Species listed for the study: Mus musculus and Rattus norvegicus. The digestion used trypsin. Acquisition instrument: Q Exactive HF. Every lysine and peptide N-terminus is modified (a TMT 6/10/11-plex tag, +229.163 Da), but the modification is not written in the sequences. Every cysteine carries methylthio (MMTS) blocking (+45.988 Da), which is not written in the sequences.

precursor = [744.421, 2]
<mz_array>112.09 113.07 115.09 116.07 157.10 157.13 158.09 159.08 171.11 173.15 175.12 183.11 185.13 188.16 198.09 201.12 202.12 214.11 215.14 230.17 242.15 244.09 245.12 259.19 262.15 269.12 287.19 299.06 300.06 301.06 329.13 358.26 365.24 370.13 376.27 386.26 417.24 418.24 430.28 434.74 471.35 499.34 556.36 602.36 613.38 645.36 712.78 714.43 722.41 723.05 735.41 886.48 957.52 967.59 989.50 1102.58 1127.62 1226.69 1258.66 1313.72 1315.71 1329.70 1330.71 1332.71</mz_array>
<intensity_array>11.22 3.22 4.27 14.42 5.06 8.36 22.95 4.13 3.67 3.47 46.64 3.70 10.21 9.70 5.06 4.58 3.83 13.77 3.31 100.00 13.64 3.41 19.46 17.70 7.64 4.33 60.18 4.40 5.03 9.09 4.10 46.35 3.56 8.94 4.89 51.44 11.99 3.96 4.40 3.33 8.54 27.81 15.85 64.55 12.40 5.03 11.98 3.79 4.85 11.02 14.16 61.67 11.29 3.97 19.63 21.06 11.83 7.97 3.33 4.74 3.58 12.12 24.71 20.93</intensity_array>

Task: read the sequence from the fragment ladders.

The precursor is at m/z 744.421, its charge is 2+, and its neutral mass is 1486.827 Da.

Beginning at water plus a proton (19.018), read the y ions from the C-terminus:
y1 175.12: +156.10 = R
y2 262.15: +87.03 = S
y? 418.24: +156.09 = a mass that would fit R, or G + V
y? 602.36: +184.12 = a mass that would fit A + L/I
y? 989.50: +387.14 = unidentified residues
y? 1102.58: +113.08 = L/I
Delta mass, final y ion to intact peptide (MH+): 385.25 = a mass that would fit R, or G + V, after taking off the terminal +229.16

Beginning at a proton (1.007), read the b ions from the N-terminus:
b1 287.19: +286.18 = G with the terminal +229.16
b2 386.26: +99.07 = V
b3 499.34: +113.08 = L/I
b4 556.36: +57.02 = G
b5 613.38: +57.02 = G
b6 714.43: +101.05 = T
b8 886.48: +172.05 = a mass that would fit D + G
b9 957.52: +71.04 = A
b11 1127.62: +170.10 = a mass that would fit A + V, or G + L/I
b12 1226.69: +99.07 = V
b13 1313.72: +87.03 = S
Delta mass, final b ion to full peptide (MH+ minus water): 156.10 = R

Between the cleavages of b 957.52 and y 418.24, by the precursor mass: 113.08 = L/I
Between the cleavages of b 1127.62 and y 418.24, by the precursor mass: 57.02 = G

Result: GVLGGT<172.05>ALGVSR, incomplete where a mass is shown. Leu and Ile weigh the same, so both are written L.

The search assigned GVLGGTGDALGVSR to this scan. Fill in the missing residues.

172.05: GD, 172.048 by calculation
Calculated mass 1486.831 Da; observed 1486.827 Da.

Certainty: near certain, 99%
Matched peaks:
112.09: immonium R-17
157.10: internal-GV
157.13: internal-AL-28
158.09: y1-17
159.08: internal-GT
171.11: internal-LG
175.12: y1
185.13: internal-AL
230.17: whole tag
242.15: internal-ALG
244.09: internal-GDA
245.12: y2-17
259.19: a1
262.15: y2
287.19: b1
358.26: a2
386.26: b2
418.24: y4
471.35: a3
499.34: b3
556.36: b4
602.36: y6
613.38: b5
714.43: b6
735.41: parent-18^2
886.48: b8
957.52: b9
989.50: y11
1102.58: y12
1127.62: b11
1226.69: b12
1313.72: b13